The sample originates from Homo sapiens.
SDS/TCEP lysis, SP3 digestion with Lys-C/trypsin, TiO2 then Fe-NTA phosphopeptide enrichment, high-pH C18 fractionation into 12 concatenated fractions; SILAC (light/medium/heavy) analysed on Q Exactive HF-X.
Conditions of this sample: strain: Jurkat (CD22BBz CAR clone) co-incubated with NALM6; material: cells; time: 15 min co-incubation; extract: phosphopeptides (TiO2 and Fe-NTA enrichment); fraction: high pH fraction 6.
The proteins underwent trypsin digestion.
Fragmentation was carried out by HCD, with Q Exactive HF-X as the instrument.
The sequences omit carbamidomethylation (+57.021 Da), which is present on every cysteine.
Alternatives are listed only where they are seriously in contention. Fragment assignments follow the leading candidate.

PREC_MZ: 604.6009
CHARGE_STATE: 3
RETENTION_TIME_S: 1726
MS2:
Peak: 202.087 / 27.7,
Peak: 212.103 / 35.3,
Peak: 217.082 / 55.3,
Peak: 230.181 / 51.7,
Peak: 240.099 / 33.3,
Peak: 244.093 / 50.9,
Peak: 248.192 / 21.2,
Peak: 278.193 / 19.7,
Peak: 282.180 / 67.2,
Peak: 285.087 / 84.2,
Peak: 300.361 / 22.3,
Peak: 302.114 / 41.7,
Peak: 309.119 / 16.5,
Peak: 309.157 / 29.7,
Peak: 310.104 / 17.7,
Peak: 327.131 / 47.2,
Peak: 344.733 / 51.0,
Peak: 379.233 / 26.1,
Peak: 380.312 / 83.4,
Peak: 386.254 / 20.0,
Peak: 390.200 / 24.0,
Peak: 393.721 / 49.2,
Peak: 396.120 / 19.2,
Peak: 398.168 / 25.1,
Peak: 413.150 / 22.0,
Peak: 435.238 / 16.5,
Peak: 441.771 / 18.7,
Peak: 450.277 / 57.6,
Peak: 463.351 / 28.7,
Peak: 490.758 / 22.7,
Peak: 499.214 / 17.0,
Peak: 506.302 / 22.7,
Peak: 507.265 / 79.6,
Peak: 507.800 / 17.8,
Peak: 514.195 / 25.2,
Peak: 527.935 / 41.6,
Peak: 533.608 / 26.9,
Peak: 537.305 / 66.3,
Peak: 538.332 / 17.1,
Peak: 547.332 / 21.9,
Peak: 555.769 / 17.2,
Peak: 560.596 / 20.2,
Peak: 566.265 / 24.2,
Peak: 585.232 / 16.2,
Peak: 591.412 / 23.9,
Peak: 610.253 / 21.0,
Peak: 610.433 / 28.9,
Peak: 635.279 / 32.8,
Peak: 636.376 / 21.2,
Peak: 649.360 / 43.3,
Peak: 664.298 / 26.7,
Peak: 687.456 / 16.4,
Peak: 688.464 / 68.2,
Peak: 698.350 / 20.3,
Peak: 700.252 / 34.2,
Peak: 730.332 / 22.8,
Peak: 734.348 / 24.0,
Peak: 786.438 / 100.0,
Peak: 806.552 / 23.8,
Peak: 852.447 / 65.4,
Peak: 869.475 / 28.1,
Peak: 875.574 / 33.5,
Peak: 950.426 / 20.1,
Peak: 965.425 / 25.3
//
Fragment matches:
- 380.312: y3
- 786.438: y7
- 393.721: y7++
- 302.114: b2
- 463.351: y4-H3PO4
- 591.412: y6-H3PO4
- 688.464: y7-H3PO4
- 344.733: y7-H3PO4++
- 869.475: y8-H3PO4
- 950.426: y8-NH3
- 435.238: y8-H3PO4++
- 413.150: b3-NH3
- 514.195: b4-NH3
- 585.232: b5-NH3
- 700.252: b6-NH3
First choice: WDQTADQT(ph)PGAT(ph)PK(+4)K(+4) 0.90
Error: +1.6 ppm
Backbone bonds with an ion: 3 of 14
Order taken from the database: W1-D2, Q3-T8, P9-T12, P13-K15